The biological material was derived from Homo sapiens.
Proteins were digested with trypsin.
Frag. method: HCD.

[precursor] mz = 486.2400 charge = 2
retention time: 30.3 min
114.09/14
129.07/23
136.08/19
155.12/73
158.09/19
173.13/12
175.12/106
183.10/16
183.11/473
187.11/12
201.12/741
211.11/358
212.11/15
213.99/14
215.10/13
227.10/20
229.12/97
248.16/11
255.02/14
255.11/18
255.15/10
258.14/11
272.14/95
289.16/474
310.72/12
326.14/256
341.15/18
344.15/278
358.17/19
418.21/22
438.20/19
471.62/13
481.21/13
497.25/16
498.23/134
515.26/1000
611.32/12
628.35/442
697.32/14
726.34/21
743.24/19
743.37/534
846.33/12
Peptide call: (ac)-SVDIPENR
Confidence in the match: very likely
PTMs: acetylation on the N-terminus
Monoisotopic mass: 970.4720 Da
Intensity explained: 85%
Bonds covered: 6 of 7
Protein: Isoamyl acetate-hydrolyzing esterase 1 homolog (IAH1, Q2TAA2)
Location: 120-127
Neutral mass: 970.465 Da
Order taken from the database: S1-V2
Peak assignments:
y1-NH3	158.09
y1	175.12
int(VD-CO)	187.11
a2	201.12
b2-H2O	211.11
b2-H2O M+1	212.11
int(VD)	215.10
int(PE)	227.10
b2	229.12
y4(2+)	258.14
y2-NH3	272.14
y2	289.16
b3-H2O	326.14
int(PEN)	341.15
b3	344.15
y3	418.21
y4-H2O	497.25
y4-NH3	498.23
y4	515.26
y5-NH3	611.32
y5	628.35
y6-NH3	726.34
y6	743.37